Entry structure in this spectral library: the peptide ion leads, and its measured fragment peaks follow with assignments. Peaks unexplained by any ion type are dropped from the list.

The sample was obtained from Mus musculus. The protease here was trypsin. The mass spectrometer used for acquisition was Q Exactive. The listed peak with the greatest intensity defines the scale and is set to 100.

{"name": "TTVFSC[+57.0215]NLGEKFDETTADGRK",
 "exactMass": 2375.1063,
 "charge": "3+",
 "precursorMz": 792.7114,
 "mz": [175.108, 185.093, 203.103, 284.161, 302.171, 360.236, 362.112, 546.301, 727.351, 748.395, 840.910, 859.430, 877.438, 920.938, 955.435, 964.448, 964.946, 992.469, 1028.975, 1029.475, 1037.986, 1087.520, 1139.526, 1453.699],
 "abundance": [42, 100, 55, 92, 8, 65, 8, 11, 10, 27, 9, 8, 20, 25, 8, 36, 81, 21, 16, 26, 76, 41, 33, 22],
 "annotation": ["a2", "b2-H2O", "b2", "b3-H2O", "b3", "y3", "int SC[+57.0215]N", "y5", "y13++", "y7", "y15++", "y8-H2O", "y8", "y16++", "y17-H2O++", "y17++", "y17++ 13C", "y9", "y18-H2O++", "y18-NH3++", "y18++", "y19++", "y10", "y13"]}
Estimated confidence: 0.99

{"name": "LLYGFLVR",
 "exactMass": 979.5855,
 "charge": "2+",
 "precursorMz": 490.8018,
 "mz": [72.082, 86.097, 112.088, 120.081, 136.076, 158.093, 175.119, 199.181, 205.097, 213.161, 221.093, 227.176, 257.161, 274.188, 318.181, 368.162, 370.248, 387.272, 481.246, 534.342, 591.362, 754.426, 867.514],
 "abundance": [7, 100, 1, 10, 17, 2, 11, 33, 1, 1, 2, 10, 2, 1, 1, 3, 1, 2, 1, 3, 14, 29, 4],
 "annotation": ["imm V", "imm L/I", "imm R-NH3", "imm F", "imm Y", "y1-NH3", "y1", "a2", "int GF", "int LV", "int YG", "b2", "y2-NH3", "y2", "int GFL", "int YGF", "y3-NH3", "y3", "int LYGF", "y4", "y5", "y6", "y7"]}
Estimated confidence: 0.99

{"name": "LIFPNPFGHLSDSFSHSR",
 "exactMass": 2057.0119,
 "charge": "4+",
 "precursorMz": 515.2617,
 "mz": [175.119, 184.108, 195.089, 199.181, 201.123, 212.104, 227.176, 245.129, 302.150, 360.675, 399.213, 439.210, 461.705, 486.242, 586.780, 615.289, 639.326, 720.349, 728.343, 737.350, 835.372, 922.404, 1018.464, 1035.480, 1229.565],
 "abundance": [30, 10, 7, 100, 7, 46, 31, 16, 8, 5, 9, 19, 6, 32, 6, 19, 7, 29, 7, 48, 17, 60, 6, 29, 7],
 "annotation": ["y1", "int PN-CO", "int GH", "a2", "int LS", "int PN", "b2", "y2-NH3", "int PFG", "y6++", "y3", "int PFGH", "y8++", "y4", "y10++", "y11++", "int PFGHLS", "y6", "y13-H2O++", "y13++", "y7", "y8", "y9-NH3", "y9", "y11"]}
Estimated confidence: 0.99